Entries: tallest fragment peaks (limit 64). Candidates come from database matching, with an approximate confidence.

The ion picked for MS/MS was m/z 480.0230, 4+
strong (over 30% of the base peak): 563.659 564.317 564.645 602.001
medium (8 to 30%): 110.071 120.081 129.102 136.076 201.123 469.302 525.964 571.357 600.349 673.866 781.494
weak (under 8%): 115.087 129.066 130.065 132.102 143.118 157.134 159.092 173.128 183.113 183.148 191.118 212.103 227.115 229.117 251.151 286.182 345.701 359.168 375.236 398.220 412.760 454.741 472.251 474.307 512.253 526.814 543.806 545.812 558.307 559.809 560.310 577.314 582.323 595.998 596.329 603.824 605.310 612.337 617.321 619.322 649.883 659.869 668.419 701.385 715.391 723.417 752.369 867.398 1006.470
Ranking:
1. LDSRFVFDRPLPVSRL [0.99]
Mods: none; Formula: C88H141N25O23; Calculated monoisotopic mass: 1916.0632 Da; Error: -0.2 ppm; Share of listed intensity explained: 57%; Protein: Proteasome subunit alpha type-1 (PSMA1, P25786); Residues the ladder does not order: S3-R4, S14-R15
Annotated peaks: 132.102 = y1, 375.236 = y3, 474.307 = y4, 571.357 = y5, 286.182 = y5++, 781.494 = y7, 469.302 = y8++, 526.814 = y9++, 600.349 = y10++, 649.883 = y11++, 723.417 = y12++, 563.659 = y14+++, 602.001 = y15+++, 229.117 = b2, 472.251 = b4, 619.322 = b5, 617.321 = b10++, 673.866 = b11++, 595.998 = b15+++, 201.123 = a2, 359.168 = internal DSR, 120.081 = Imm-F, 596.329 = b15+++ isotope

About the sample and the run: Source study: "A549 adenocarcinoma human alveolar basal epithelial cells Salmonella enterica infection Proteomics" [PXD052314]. The study's record names Escherichia coli and Homo sapiens. Sample details: strain: A549; material: cells. Digestion enzyme: none used. The spectra come from Orbitrap Exploris 480, and fragmentation was by HCD.